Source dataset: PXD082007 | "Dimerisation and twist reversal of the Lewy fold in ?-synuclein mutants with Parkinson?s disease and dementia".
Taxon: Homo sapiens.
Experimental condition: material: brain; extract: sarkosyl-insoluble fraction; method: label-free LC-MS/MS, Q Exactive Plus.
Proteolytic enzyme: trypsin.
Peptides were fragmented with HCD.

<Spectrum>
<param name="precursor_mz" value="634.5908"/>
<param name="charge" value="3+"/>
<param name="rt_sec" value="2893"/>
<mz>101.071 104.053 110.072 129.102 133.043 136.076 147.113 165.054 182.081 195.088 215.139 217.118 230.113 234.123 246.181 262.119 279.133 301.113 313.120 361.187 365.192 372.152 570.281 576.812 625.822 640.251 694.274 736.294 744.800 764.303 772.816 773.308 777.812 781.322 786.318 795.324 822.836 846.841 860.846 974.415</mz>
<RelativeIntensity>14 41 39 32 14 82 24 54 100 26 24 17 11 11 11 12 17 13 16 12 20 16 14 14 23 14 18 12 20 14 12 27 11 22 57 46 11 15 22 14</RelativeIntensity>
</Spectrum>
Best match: HGGIC[+57.0215]DC[+57.0215]QTSRDTTMY
Estimated confidence: 99%
Also possible: -
Modifications: carbamidomethylation on C5 and carbamidomethylation on C7
Formula: C74H116N24O29S3
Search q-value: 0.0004
Species: Homo sapiens
Measured neutral mass: 1900.751 Da
Interpreted peaks: 101.071: imm Q | 104.053: imm M | 110.072: imm H | 133.043: imm C(cam) | 136.076: imm Y | 182.081: y1 | 195.088: b2 | 230.113: int. QT | 313.120: y2 | 365.192: b4 | 640.251: b6 | 694.274: b12++ | 736.294: b13-NH3++ | 744.800: b13++ | 786.318: b14-H2O++ | 795.324: b14++ | 860.846: b15++ | 974.415: y8